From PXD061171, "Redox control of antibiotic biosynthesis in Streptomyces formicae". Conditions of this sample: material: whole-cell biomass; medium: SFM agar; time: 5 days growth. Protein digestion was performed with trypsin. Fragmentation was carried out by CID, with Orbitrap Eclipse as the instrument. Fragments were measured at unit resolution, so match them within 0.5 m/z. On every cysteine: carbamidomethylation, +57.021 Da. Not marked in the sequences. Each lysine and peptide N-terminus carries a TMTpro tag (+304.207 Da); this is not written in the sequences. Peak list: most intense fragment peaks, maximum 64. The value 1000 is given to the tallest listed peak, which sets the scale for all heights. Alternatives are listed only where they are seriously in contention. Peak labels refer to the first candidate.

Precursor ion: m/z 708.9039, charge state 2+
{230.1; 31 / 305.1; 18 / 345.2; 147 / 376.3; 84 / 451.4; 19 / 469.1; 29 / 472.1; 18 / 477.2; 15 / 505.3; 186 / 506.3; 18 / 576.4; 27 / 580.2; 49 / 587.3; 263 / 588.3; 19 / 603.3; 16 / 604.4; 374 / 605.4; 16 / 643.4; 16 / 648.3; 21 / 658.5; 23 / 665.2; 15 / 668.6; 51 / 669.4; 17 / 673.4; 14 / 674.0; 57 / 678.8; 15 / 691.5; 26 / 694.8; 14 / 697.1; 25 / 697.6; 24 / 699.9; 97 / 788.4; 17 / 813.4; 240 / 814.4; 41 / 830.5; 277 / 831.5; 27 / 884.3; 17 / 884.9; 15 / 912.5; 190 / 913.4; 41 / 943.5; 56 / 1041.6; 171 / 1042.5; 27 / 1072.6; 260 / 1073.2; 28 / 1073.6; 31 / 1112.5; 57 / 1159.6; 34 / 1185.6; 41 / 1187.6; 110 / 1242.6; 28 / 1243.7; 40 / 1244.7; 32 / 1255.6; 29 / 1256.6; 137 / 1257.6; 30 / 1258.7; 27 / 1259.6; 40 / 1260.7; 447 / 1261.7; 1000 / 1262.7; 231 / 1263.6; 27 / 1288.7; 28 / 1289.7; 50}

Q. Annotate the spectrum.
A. 604.4 [b3] | 830.5 [b5] | 587.3 [y5] | 1072.6 [b7] | 813.4 [y7] | 912.5 [y8] | 505.3 [b2] | 1041.6 [y9] | 345.2 [y3] | 699.9 [precursor-H2O++] | 376.3 [b1] | 943.5 [b6] | 1185.6 [b8] | 913.4 [y8 isotope] | 814.4 [y7 isotope] | 1242.6 [b9] | 1042.5 [y9 isotope] | 831.5 [b5 isotope] | 576.4 [a3] | 588.3 [y5 isotope] | 506.3 [b2 isotope] | 605.4 [b3 isotope]

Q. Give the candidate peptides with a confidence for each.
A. AEVPEIEIGR (confidence 99%)

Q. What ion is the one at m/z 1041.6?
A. Peak m/z 1041.6 -> y9: the last 9 residues (EVPEIEIGR), charge 1+.